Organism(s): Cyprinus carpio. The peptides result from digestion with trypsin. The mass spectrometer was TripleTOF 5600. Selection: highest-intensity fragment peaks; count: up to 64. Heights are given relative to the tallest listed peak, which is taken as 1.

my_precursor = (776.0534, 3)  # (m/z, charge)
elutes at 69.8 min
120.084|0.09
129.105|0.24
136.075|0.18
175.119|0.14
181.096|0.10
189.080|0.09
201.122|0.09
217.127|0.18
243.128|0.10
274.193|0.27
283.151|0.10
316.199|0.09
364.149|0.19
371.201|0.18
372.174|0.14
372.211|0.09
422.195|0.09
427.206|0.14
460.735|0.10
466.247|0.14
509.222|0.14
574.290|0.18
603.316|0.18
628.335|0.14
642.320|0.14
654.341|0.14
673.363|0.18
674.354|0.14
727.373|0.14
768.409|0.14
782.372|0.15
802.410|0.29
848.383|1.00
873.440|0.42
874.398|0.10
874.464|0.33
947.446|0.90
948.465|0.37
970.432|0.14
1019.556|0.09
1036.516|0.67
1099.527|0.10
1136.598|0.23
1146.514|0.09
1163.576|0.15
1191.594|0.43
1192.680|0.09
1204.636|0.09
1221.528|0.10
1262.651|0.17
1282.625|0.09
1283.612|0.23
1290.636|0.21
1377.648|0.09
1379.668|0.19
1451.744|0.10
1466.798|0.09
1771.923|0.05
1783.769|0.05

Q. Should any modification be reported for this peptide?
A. No modifications to list.

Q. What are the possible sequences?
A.
1) RVDAQYDVPFVYAEVNADVR: 99%

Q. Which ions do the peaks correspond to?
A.
848.383  b7
947.446  b8
1036.516  y9
1191.594  b10
873.440  y8
802.410  y7
1290.636  b11
364.149  int(YAE)
136.075  immonium Y
371.201  b3
574.290  y5
673.363  y6
1262.651  a11
1163.576  precursor 2+
175.119  y1
727.373  b12 2+
1282.625  y11